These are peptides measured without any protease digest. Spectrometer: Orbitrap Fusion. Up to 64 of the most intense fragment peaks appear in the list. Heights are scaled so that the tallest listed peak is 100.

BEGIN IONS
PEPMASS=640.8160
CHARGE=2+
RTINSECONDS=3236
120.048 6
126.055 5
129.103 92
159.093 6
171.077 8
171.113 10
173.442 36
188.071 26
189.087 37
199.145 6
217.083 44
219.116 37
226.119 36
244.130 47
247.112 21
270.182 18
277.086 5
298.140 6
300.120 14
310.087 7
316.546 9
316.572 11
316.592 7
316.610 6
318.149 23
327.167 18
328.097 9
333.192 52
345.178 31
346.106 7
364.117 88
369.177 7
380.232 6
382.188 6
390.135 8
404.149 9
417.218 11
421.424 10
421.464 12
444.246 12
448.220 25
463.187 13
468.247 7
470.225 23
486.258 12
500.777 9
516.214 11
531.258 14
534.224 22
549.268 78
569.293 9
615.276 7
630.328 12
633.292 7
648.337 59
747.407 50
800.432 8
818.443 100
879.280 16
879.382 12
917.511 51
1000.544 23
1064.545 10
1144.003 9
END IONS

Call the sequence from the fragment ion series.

Precursor: m/z 640.8160; charge: 2+; neutral mass: 1279.617 Da.

y series, read from the C-terminus, beginning at water plus a proton (19.018):
y2 333.192: +314.174 = a mass that would fit K + W
y3 448.220: +115.028 = D
y4 549.268: +101.048 = T
y5 648.337: +99.069 = V
y6 747.407: +99.070 = V
y7 818.443: +71.036 = A
y8 917.511: +99.068 = V
y9 1064.545: +147.034 = M(+15.99)
Going from the last y ion to the whole peptide (MH+): 216.08 = a mass that would fit C + L/I, or D + T, or E + S

Start at 1.007 (a proton) and follow the b series from the N-terminus:
b2 217.083: +216.076 = a mass that would fit C + L/I, or D + T, or E + S
b3 364.117: +147.034 = M(+15.99)
b4 463.187: +99.070 = V
b5 534.224: +71.037 = A
b6 633.292: +99.068 = V

So far the sequence reads (216.076 Da)M(ox)VAVVTD(314.174 Da), with masses in place of the unread parts.

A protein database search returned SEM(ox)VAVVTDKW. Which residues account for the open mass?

216.076 = SE (calculated 216.075)
314.174 = KW (calculated 314.174)
Its calculated mass is 1279.612 Da, and the precursor gives 1279.617.

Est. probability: 99%
Fragment assignments: imm. W 159.093, VA internal 171.113, a2 189.087, VV internal 199.145, b2 217.083, M(ox)V-CO internal 219.116, DK internal 244.130, M(ox)V internal 247.112, VAV internal 270.182, EM(ox) internal 277.086, b3-CH4SO 300.120, M(ox)VA internal 318.149, TDK-H2O internal 327.167, y2 333.192, TDK internal 345.178, b3-H2O 346.106, b3 364.117, M(ox)VAV internal 417.218, VTDK internal 444.246, y3 448.220, b4 463.187, b5-CH4SO 470.225, b5-H2O 516.214, y4-H2O 531.258, b5 534.224, y4 549.268, b6-CH4SO 569.293, b6-H2O 615.276, y5-H2O 630.328, b6 633.292, y5 648.337, y6 747.407, y7-H2O 800.432, y7 818.443, y8 917.511, y9-CH4SO 1000.544, y9 1064.545